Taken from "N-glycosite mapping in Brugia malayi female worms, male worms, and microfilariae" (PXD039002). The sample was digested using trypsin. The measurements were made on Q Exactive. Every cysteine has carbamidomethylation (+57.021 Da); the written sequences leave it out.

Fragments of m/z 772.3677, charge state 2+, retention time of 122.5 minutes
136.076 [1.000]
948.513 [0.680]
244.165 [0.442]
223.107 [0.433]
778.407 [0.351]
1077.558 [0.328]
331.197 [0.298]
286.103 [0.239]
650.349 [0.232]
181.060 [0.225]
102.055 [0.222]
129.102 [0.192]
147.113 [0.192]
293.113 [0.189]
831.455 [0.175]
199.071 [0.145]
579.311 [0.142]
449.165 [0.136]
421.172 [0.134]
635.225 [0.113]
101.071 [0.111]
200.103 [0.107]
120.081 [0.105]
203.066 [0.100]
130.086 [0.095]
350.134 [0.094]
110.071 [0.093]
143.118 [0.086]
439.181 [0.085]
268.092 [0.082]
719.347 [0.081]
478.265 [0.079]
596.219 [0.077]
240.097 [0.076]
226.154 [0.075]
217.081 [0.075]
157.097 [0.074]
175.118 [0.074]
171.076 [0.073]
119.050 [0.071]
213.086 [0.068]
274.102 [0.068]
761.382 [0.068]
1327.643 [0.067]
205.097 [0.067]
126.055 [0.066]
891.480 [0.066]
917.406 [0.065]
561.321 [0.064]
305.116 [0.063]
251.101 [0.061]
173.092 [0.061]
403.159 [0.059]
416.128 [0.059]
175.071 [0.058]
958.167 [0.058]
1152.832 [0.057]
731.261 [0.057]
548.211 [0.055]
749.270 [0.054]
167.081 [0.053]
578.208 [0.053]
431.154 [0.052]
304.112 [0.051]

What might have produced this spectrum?
1) ESSYEGIQATFSPK, firm

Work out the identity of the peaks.
- Imm-Q, 101.07
- a1, 102.06
- Imm-F, 120.08
- y1-H2O, 129.10
- y1-NH3, 130.09
- Imm-Y, 136.08
- y1, 147.11
- int. AT, 173.09
- int. SS, 175.07
- b2-H2O, 199.07
- int. QA, 200.10
- b2, 217.08
- int. SY-CO, 223.11
- y2-H2O, 226.15
- y2, 244.17
- int. SY, 251.10
- b3-H2O, 286.10
- int. YE, 293.11
- b3, 304.11
- y3, 331.20
- int. YEG, 350.13
- b4-H2O, 449.17
- y4, 478.27
- b5-H2O, 578.21
- y5, 579.31
- b5, 596.22
- b6-H2O, 635.23
- y6, 650.35
- y7-NH3, 761.38
- y7, 778.41
- y9, 948.51
- y10, 1077.56
- y12, 1327.64

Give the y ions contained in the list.
y1, y2, y3, y4, y5, y6, y7, y9, y10 and y12.